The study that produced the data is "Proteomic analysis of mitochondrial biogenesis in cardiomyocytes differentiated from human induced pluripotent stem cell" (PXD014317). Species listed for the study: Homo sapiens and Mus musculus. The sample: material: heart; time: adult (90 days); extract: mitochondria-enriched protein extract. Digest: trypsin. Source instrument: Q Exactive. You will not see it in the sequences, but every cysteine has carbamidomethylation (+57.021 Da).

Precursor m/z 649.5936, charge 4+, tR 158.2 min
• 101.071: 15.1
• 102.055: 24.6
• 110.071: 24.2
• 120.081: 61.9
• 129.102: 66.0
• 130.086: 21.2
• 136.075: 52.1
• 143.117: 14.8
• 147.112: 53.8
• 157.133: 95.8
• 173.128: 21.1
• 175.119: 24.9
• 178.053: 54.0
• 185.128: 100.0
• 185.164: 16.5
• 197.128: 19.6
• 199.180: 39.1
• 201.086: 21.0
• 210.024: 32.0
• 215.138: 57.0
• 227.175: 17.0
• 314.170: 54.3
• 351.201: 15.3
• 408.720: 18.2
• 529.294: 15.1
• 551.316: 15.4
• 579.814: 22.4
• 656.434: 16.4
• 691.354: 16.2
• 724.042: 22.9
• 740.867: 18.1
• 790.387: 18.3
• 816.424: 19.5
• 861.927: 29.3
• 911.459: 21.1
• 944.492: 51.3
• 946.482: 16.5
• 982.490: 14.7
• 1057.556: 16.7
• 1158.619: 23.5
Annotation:
147.112 y1
351.201 y3
551.316 y5
816.424 y7
408.720 y7^2
944.492 y9
529.294 y10^2
1158.619 y11
579.814 y11^2
185.128 b2
314.170 b3
129.102 y1-H2O
130.086 y1-NH3
157.133 a2
197.128 internal TL-H2O
201.086 internal AE
215.138 internal TL
101.071 imm. Q
102.055 imm. E
110.071 imm. H
120.081 imm. F
Call: LAEIVGM[+15.9949]HDLGVSVTLGAHQSIGFK
Assignment confidence: very likely
Close rivals: n/a
Molecular formula: C115H187N31O35S
Precursor mass error: -2.8 ppm
Matched intensity: 63%
Bonds covered: 9 of 24
From protein: Very long-chain specific acyl-CoA dehydrogenase, mitochondrial (Acadvl, P50544)
Residues: 164-188
Organism: Mus musculus